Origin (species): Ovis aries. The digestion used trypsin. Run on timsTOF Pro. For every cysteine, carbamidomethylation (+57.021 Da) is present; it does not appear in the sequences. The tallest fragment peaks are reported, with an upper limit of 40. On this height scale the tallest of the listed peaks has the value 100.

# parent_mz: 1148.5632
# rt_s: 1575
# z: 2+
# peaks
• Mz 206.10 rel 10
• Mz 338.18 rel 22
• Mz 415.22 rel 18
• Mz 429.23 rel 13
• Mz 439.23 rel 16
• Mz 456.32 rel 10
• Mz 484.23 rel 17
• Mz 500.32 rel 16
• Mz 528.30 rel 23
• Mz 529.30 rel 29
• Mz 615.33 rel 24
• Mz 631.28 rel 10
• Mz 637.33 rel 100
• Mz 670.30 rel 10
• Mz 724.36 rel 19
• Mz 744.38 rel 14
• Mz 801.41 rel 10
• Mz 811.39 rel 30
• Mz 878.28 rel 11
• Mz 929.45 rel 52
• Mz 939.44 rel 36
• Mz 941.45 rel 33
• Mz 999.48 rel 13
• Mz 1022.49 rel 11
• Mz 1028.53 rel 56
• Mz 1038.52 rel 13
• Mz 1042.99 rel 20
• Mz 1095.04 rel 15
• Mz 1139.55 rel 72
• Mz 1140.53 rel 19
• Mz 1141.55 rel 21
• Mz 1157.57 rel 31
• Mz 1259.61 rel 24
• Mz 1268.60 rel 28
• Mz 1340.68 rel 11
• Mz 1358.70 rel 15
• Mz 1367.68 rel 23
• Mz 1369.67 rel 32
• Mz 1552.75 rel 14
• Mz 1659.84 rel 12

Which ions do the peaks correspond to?
338.18 → y2
439.23 → y3
637.33 → y5
724.36 → y6
811.39 → y7
939.44 → y8
1038.52 → y9
1139.55 → y10
1268.60 → y11
1367.68 → y12
1552.75 → y14
941.45 → y17++
415.22 → b4
528.30 → b5
615.33 → b6
744.38 → b7
801.41 → b8
929.45 → b9
1028.53 → b10
1157.57 → b11
1659.84 → b16
1140.53 → b11-NH3
1340.68 → b13-NH3
429.23 → int VETV

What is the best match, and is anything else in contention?
IVSDISEGQVETVQSSPTTYR (confident, 99%)

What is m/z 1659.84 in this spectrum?
m/z 1659.84 corresponds to b16, i.e. the first 16 residues (IVSDISEGQVETVQSS), charge 1+.

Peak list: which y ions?
y2, y3, y5, y6, y7, y8, y9, y10, y11, y12, y14 and y17.

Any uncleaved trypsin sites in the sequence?
The peptide contains none.

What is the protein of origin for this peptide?
Ig mu chain C region (JEQ12_008126, A0A835ZX73), residues 222 to 242.